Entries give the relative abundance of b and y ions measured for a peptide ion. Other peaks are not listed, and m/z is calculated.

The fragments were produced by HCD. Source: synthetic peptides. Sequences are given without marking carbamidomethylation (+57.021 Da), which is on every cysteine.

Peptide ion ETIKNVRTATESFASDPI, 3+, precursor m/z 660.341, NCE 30
132.10 <2> y1
229.15 <100> y2
231.10 <4> b2
344.18 <6> y3
431.21 <1> y4
586.32 <2> b5
622.34 <5> b11^2
665.85 <13> b12^2
739.39 <10> b13^2
774.90 <8> b14^2
818.42 <4> y15^2
841.49 <2> b7
875.93 <53> b16^2
1243.66 <2> b11

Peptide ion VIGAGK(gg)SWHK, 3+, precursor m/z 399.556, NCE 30
147.11 <31> y1
213.16 <17> b2
270.18 <1> b3
284.17 <35> y2
400.21 <33> y5^2
428.72 <56> y6^2
464.24 <64> y7^2
470.25 <14> y3
492.75 <100> y8^2
549.30 <21> y9^2
557.28 <48> y4
799.42 <13> y5
856.44 <39> y6
927.48 <8> y7
984.50 <16> y8

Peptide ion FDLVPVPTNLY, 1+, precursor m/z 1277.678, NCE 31
263.10 <10> b2
376.19 <36> b3
409.21 <11> y3
475.26 <6> b4
510.26 <3> y4
572.31 <12> b5
607.31 <100> y5
706.38 <3> y6
803.43 <22> y7
902.50 <2> y8

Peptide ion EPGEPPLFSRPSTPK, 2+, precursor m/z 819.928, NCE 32
227.10 <3> b2
244.17 <12> y2
284.12 <7> b3
413.17 <3> b4
529.30 <3> y5
565.32 <19> y10^2
613.85 <100> y11^2
755.41 <7> y14^2
772.43 <6> y7
919.50 <13> y8
1032.58 <5> y9
1129.64 <25> y10
1226.69 <67> y11
1412.75 <5> y13

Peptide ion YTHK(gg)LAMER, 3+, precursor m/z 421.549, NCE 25
175.12 <13> y1
253.62 <3> y4^2
265.12 <9> b2
304.16 <17> y2
310.17 <3> y5^2
322.66 <6> b4^2
379.20 <12> b5^2
402.18 <10> b3
414.72 <6> b6^2
431.23 <9> y6^2
435.20 <67> y3
499.76 <42> y7^2
506.24 <100> y4
550.29 <62> y8^2
619.32 <33> y5
644.32 <6> b4
757.40 <2> b5
861.46 <10> y6

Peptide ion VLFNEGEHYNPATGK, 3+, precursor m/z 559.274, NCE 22
213.16 <19> b2
537.25 <3> y10^2
601.78 <2> y11^2
602.28 <1> b10^2
658.80 <11> y12^2
732.33 <100> y13^2
788.87 <15> y14^2
789.38 <11> b7

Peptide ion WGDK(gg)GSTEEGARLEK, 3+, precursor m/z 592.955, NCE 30
147.11 <31> y1
244.11 <8> b2
276.16 <7> y2
337.20 <14> y6^2
359.14 <5> b3
389.24 <8> y3
401.72 <16> y7^2
466.25 <9> y8^2
516.77 <14> y9^2
545.34 <5> y4
552.73 <2> b9^2
560.29 <14> y10^2
588.80 <77> y11^2
601.27 <11> b4
616.38 <6> y5
658.29 <6> b5
673.40 <59> y6
694.81 <5> b12^2
709.87 <28> y12^2
745.33 <9> b6
751.36 <5> b13^2
767.38 <43> y13^2
795.89 <100> y14^2
815.88 <19> b14^2
846.37 <8> b7
931.48 <19> y8
975.42 <7> b8
1032.53 <7> y9
1104.46 <3> b9
1119.56 <3> y10
1176.59 <9> y11

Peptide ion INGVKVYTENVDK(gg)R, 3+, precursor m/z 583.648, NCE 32
175.12 <39> y1
228.13 <30> b2
285.16 <14> b3
373.20 <6> y5^2
417.26 <100> y2
532.28 <92> y3
611.39 <10> b6
619.31 <19> y9^2
631.35 <48> y4
683.36 <24> y10^2
732.89 <11> y11^2
745.40 <75> y5
761.40 <38> y12^2
774.45 <11> b7
818.43 <78> y13^2
874.44 <39> y6
975.49 <25> y7
1004.54 <11> b9
1118.58 <9> b10
1138.55 <67> y8
1237.62 <30> y9
1365.71 <9> y10

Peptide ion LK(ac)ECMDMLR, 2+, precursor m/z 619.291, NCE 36
175.12 <18> y1
284.20 <23> b2
288.20 <5> y2
413.24 <4> b3
419.24 <31> y3
534.27 <11> y4
562.75 <3> y8^2
665.31 <13> y5
825.34 <48> y6
954.38 <100> y7
1124.49 <13> y8

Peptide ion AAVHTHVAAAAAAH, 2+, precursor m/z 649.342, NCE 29
143.08 <2> b2
156.08 <100> y1
227.11 <32> y2
242.15 <1> b3
298.15 <12> y3
369.19 <8> y4
379.21 <19> b4
394.21 <3> b8^2
409.72 <2> y9^2
429.73 <7> b9^2
440.23 <5> y5
460.24 <3> y10^2
465.25 <16> b10^2
480.26 <19> b5
500.77 <25> b11^2
511.26 <6> y6
528.77 <35> y11^2
536.29 <16> b12^2
571.81 <4> b13^2
578.30 <12> y12^2
582.30 <17> y7
613.82 <4> y13^2
617.32 <12> b6
681.37 <11> y8
716.38 <18> b7
787.42 <9> b8
818.43 <20> y9
858.46 <10> b9
919.47 <18> y10
929.50 <12> b10
1000.53 <15> b11
1056.53 <6> y11
1071.57 <21> b12
1142.61 <37> b13

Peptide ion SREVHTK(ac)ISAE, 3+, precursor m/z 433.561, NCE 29
148.06 <65> y1
219.10 <8> y2
305.16 <4> b5^2
355.68 <4> b6^2
373.18 <2> b3
440.74 <100> b7^2
472.25 <5> b4
497.28 <29> b8^2
540.79 <25> b9^2
576.31 <8> b10^2
609.31 <19> b5
710.36 <10> b6
880.46 <8> b7

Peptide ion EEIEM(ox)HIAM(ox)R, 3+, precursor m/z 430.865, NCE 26
175.12 <11> y1
259.09 <12> b2
322.17 <42> y5^2
393.19 <59> y3
395.69 <75> y6^2
460.21 <100> y7^2
506.28 <30> y4
516.75 <86> y8^2
581.27 <8> y9^2
643.33 <31> y5
790.37 <3> y6

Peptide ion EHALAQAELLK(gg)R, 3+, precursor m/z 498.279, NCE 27
175.12 <18> y1
261.64 <4> b5^2
265.67 <7> y3^2
267.11 <12> b2
322.22 <9> y4^2
325.67 <17> b6^2
338.15 <15> b3
361.19 <21> b7^2
386.74 <3> y5^2
417.26 <52> y2
422.26 <6> y6^2
425.71 <11> b8^2
451.23 <17> b4
522.27 <40> b5
530.34 <96> y3
613.86 <4> y10^2
643.42 <100> y4
650.33 <45> b6
721.36 <36> b7
772.47 <52> y5
843.50 <37> y6
850.41 <33> b8
963.49 <8> b9

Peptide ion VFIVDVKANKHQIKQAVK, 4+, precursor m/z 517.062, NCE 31
147.11 <14> y1
246.18 <3> y2
247.14 <33> b2
317.22 <2> y3
360.23 <5> b3
407.76 <2> y7^2
445.28 <3> y4
464.95 <5> y12^3
476.29 <13> y8^2
497.98 <29> y13^3
536.32 <19> y14^3
540.34 <2> y9^2
569.34 <54> y15^3
573.37 <4> y5
574.32 <2> b5
597.36 <4> y10^2
607.04 <100> y16^3
632.88 <22> y11^2
656.06 <49> y17^3
686.46 <5> y6
696.93 <15> y12^2
746.46 <11> y13^2
803.97 <32> y14^2
814.51 <4> y7
853.51 <23> y15^2
910.53 <3> b16^2
951.57 <3> y8